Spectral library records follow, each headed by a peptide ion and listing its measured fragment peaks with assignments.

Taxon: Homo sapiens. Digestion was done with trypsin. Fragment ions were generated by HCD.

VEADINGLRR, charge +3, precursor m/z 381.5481
112.087 10 imm. R-NH3
115.087 2
123.237 1
129.103 2
137.331 1
141.066 5
147.113 2
148.629 1
155.081 8
156.102 2
157.108 2 y1-H2O
158.093 2 y1-NH3
159.076 3 int(AD-CO)
173.092 11 int(EA-CO)
175.119 35 y1
183.076 7 int(EA-H2O)
183.113 4
187.071 6 int(AD)
201.088 3 int(EA)
201.123 61 a2
228.136 2 int(IN)
229.118 18 b2
237.160 2
251.167 5 y4²⁺
291.162 2
294.182 2
298.103 9 int(EAD-H2O)
299.676 5 y5-NH3²⁺
308.187 8 y5²⁺
314.193 3 y2-NH3
316.114 8 int(EAD)
337.870 1
345.226 2
347.218 2
347.704 2
352.698 2
355.723 2
356.217 7 y6-NH3²⁺
364.670 2
364.683 2
364.730 100 y6²⁺
364.788 4
365.178 1
383.193 3
405.218 2
413.731 3 y7-NH3²⁺
422.244 21 y7²⁺
427.278 1 y3-NH3
427.740 2
441.257 1 int(NGLR)
441.292 1
448.759 2 y8-H2O²⁺
449.255 5
457.678 3
457.696 1
457.762 75 y8²⁺
458.342 2
468.260 2
484.298 16 y4-NH3
501.325 5 y4
504.764 2
513.277 20 y9-H2O²⁺
522.283 61 y9²⁺
527.176 2
538.310 1
554.344 3
555.335 7
556.318 2
564.299 2
572.353 6
581.315 9
598.342 35 y5-NH3
599.338 10
609.313 4
615.366 12 y5
670.358 2
687.388 3
694.398 2
711.424 7 y6-NH3
728.453 2 y6
740.410 4
758.419 7
826.451 10 y7-NH3
843.495 3
869.452 5
887.463 5
897.486 3 y8-NH3
Certainty: good
Close rivals: VEADLNGLRR - speculative

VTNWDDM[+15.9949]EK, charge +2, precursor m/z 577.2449
110.072 38
128.107 35
129.103 26 y1-H2O
130.066 18
147.113 22 y1
159.092 100 imm. W
166.950 9
173.129 47 a2
201.085 13
201.124 30 b2
205.956 9
239.115 15
244.166 25
281.213 10
285.476 9
307.143 12
341.122 10
375.206 11
423.190 15 y3
428.157 9
474.215 12
491.231 35
538.218 19 y4
559.272 16
589.255 14
653.241 23 y5
709.311 15
732.328 20
775.325 14 y6-CH4SO
796.336 27
839.318 21 y6
889.372 20 y7-CH4SO
953.373 27 y7
965.455 10
1054.429 12 y8
Certainty: firm

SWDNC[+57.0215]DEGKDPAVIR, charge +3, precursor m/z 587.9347
110.071 8
115.050 24
115.087 2
120.081 5
129.066 3
129.102 20
130.065 13
132.081 32
133.043 8 imm. C(cam)
136.076 7
143.118 2
147.113 5
159.092 17 imm. W
169.097 2 int(PA)
170.060 6
172.116 8
175.119 24 y1
183.091 3
185.055 3
185.091 2
186.124 5 int(GK)
187.068 3
187.087 26
200.138 2
201.102 2
202.083 3
203.102 2
215.140 2
217.137 27
226.082 2
229.097 4
230.080 8
234.145 6
242.151 3
243.107 3
246.124 56 a2
247.101 2
271.176 3 y2-NH3
272.088 2
274.119 18 b2
275.082 3 int(NC[+57.0215])
276.064 6 int(C[+57.0215]D)
278.184 4 y5²⁺
282.073 4
288.204 7 y2
297.156 2
313.191 3
325.152 3
331.198 22
342.178 5
373.187 6
387.271 4 y3
390.107 5 int(DNC[+57.0215])
397.098 2
412.181 3
428.261 2 y8²⁺
453.210 5
457.231 4
458.311 5 y4
462.238 7
470.232 2
483.772 5 y9-H2O²⁺
505.138 3 int(DNC[+57.0215]D)
538.328 2 y5-NH3
544.293 2
550.286 4 y10²⁺
555.362 100 y5
570.299 6
571.279 7
573.276 4
584.254 2
590.297 6
630.303 10 y11²⁺
652.823 3
670.391 21 y6
687.334 8 y12²⁺
687.822 4
689.369 5
705.248 2
735.832 3 y13-H2O²⁺
736.331 3 y13-NH3²⁺
736.839 3 y13-NH3²⁺ 13C
744.841 18 y13²⁺
798.483 5 y7
803.406 8
819.294 3
855.506 19 y8
863.413 3
914.438 6
915.429 3
931.464 8
933.465 5
934.321 12
984.550 9 y9
1044.513 2
1054.482 2
1099.583 8 y10
1100.569 5
1248.198 2
1260.610 2
Certainty: firm

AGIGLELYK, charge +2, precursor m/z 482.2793
110.071 26
120.081 14
124.431 6
129.066 16 b2
129.102 27 y1-H2O
130.086 14 y1-NH3
133.043 6
136.076 18 imm. Y
136.709 5
143.118 57 int(GI-CO)
147.113 30 y1
159.092 9
171.113 28 int(GI)
175.119 7
183.150 13
211.144 9
226.083 6
228.134 8 int(GIG)
243.135 12 int(LE)
248.160 8
300.155 53 int(GLE)
310.176 42 y2
356.219 6 int(LEL)
384.195 5
403.249 5
413.241 21 int(IGLE)
423.256 23 y3
534.295 5 y4-H2O
548.314 6
552.304 21 y4
576.306 5
654.312 11
665.382 7 y5
722.067 6
722.407 100 y6
753.374 8
835.497 9 y7
892.521 13 y8
Certainty: firm

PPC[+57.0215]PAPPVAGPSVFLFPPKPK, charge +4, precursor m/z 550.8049
110.072 11
115.087 6
120.081 52 imm. F
120.091 4
127.087 4 int(GP-CO)
129.103 13 y1-H2O
133.044 9 imm. C(cam)
136.076 10
141.103 4 int(PA-CO)
147.113 6 y1
155.082 6 int(GP)
157.097 8 int(PS-CO)
159.091 5
167.082 8 int(PS-H2O)
169.099 4 int(PA)
169.133 7 int(PV-CO)
173.129 4
175.119 9
177.101 3 b2-H2O
179.866 3
183.112 3
185.092 7 int(PS)
185.165 5
197.130 4 int(PV)
201.123 5
212.605 9
221.102 5
222.307 3
224.104 9 int(GPS-H2O)
226.155 11 y2-H2O
230.097 4 int(PC[+57.0215]-CO)
242.115 3 int(GPS)
244.166 17 y2
248.124 5
249.099 10
258.092 8 int(PC[+57.0215])
262.120 34
264.134 17
265.258 3
266.152 8 int(PAP)
267.110 7
283.688 6 y5²⁺
288.203 31
294.154 3
295.141 7
295.178 3
310.647 28
323.167 4
323.209 30 int(PPK)
329.127 5 int(C[+57.0215]PA)
339.169 6
355.144 21 b3
359.176 8
362.184 5
380.192 4
394.209 6
422.216 4
426.181 4 int(PC[+57.0215]PA)
431.210 5
438.266 3
439.275 3
452.195 6 b4
469.317 9 y4
486.249 5
495.239 12 a5
520.791 5
523.234 100 b5
543.328 7
566.367 76 y5
620.284 7 b6
628.876 5 y11²⁺
654.367 5
662.885 7
687.370 4
692.373 4
705.391 4
713.426 18 y6
753.398 7
761.903 4
770.921 7
772.436 7
813.443 4
816.402 15 b8
826.512 9 y7
827.532 5
837.308 4
842.385 11
875.467 5
887.446 7 b9
944.465 7 b10
973.590 21 y8
982.579 5
1313.767 3 y12
1384.823 5
2085.979 3
Certainty: firm